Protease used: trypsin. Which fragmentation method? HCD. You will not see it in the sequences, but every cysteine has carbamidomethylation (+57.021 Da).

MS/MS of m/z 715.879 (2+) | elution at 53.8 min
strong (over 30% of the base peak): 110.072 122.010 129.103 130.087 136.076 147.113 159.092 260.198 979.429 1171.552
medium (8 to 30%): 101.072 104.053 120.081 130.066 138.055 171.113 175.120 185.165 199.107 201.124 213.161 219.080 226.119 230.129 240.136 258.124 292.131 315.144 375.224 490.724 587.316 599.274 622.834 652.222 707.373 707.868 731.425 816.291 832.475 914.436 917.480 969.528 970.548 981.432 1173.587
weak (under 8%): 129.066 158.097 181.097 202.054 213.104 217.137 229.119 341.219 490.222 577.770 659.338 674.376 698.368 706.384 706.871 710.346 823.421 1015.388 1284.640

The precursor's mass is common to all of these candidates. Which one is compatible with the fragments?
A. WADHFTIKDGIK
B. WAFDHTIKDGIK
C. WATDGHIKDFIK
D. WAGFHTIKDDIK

Option: D; peptide: WAGFHTIKDDIK.

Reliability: almost certain
Fragment ions:
- int AG-CO, 101.072
- imm. H, 110.072
- imm. F, 120.081
- int AG, 129.066
- y1-H2O, 129.103
- y1-NH3, 130.087
- y1, 147.113
- imm. W, 159.092
- int DI-CO, 201.124
- int DI, 229.119
- a2, 230.129
- b2, 258.124
- y2, 260.198
- b3, 315.144
- y3, 375.224
- b10-NH3^2+, 577.770
- y10^2+, 587.316
- b5, 599.274
- y11^2+, 622.834
- parent-H2O^2+, 706.871
- parent-NH3^2+, 707.373
- parent-NH3^2+ isotope, 707.868
- y6, 731.425
- y7, 832.475
- y8, 969.528
- b10, 1171.552
- b11, 1284.640